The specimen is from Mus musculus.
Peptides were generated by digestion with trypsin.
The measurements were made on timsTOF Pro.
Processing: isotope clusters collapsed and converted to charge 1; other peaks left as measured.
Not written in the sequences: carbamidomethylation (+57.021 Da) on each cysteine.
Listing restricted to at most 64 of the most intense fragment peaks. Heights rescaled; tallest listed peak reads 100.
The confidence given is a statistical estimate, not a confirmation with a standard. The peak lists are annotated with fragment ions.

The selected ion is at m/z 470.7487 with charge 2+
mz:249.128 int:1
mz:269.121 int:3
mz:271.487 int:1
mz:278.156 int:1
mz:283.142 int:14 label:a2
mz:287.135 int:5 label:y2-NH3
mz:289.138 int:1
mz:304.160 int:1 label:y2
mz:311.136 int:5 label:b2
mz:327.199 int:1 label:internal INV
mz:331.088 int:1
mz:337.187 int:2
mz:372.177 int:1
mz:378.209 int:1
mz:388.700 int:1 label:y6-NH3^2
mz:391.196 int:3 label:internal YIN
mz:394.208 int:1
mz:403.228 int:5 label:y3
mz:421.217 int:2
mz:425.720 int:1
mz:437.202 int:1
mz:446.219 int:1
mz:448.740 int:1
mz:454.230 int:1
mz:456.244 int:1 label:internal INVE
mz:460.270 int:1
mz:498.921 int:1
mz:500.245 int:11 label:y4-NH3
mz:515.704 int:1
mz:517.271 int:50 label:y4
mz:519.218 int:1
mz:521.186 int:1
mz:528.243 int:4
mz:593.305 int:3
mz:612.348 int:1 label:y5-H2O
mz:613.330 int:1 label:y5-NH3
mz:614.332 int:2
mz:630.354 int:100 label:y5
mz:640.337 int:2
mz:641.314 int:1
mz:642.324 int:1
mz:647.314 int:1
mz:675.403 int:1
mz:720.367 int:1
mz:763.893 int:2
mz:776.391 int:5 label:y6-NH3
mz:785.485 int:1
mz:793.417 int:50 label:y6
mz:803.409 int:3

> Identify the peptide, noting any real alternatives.
FYINVER - 0.99

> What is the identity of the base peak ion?
That peak, m/z 630.354, is y5: the last 5 residues (INVER), charge 1+.

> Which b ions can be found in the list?
b2.

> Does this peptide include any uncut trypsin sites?
Missed cleavages: none.